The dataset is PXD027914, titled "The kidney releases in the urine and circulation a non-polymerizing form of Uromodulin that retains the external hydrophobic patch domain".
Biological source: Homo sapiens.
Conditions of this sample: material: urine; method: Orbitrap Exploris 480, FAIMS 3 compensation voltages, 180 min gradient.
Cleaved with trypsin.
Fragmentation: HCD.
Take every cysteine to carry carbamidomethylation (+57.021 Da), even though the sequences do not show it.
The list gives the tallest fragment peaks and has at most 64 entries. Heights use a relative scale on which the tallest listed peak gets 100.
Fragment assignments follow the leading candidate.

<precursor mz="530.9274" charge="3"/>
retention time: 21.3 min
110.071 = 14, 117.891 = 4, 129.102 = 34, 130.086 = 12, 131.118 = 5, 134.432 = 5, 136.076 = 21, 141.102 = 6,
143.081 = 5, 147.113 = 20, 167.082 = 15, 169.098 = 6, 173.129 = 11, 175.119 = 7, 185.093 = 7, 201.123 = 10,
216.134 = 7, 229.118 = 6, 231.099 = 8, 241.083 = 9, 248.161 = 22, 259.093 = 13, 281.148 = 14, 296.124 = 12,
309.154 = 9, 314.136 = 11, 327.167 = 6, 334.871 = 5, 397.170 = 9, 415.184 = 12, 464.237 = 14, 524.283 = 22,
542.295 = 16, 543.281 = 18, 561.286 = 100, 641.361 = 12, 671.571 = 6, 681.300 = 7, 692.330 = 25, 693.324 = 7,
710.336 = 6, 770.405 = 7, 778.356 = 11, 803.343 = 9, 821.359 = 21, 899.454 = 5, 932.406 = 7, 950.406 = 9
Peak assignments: 147.113: y1 +K, 248.161: y2 +T, 464.237: y4 +SE, 561.286: y5 +P, 281.148: y5^2, 692.330: y6 +M, 950.406: y8 +EE, 216.134: b2 +SK, 542.295: b6, 641.361: b7 +V, 770.405: b8 +E, 899.454: b9 +E, 129.102: y1-H2O, 130.086: y1-NH3, 543.281: y5-H2O, 932.406: y8-H2O, 524.283: b6-H2O, 141.102: int. PA-CO, 167.082: int. PS-H2O, 169.098: int. PA, 173.129: int. TV-CO, 185.093: int. PS, 201.123: int. TV, 229.118: int. VE, 231.099: int. ET, 241.083: int. EE-H2O, 259.093: int. EE, 296.124: int. PSE-H2O, 314.136: int. PSE, 327.167: int. GPAT, 415.184: int. PSET
Possible identities:
* SKGPATVEEMPSETK (prob. 99%)
Formula: C66H111N17O26S | Monoisotopic mass: 1589.7607 Da | Precursor mass error: -0.2 ppm | Bonds covered: 9 of 14 | Source protein: PDZ domain-containing protein GIPC2 (GIPC2, Q8TF65) | Species: Homo sapiens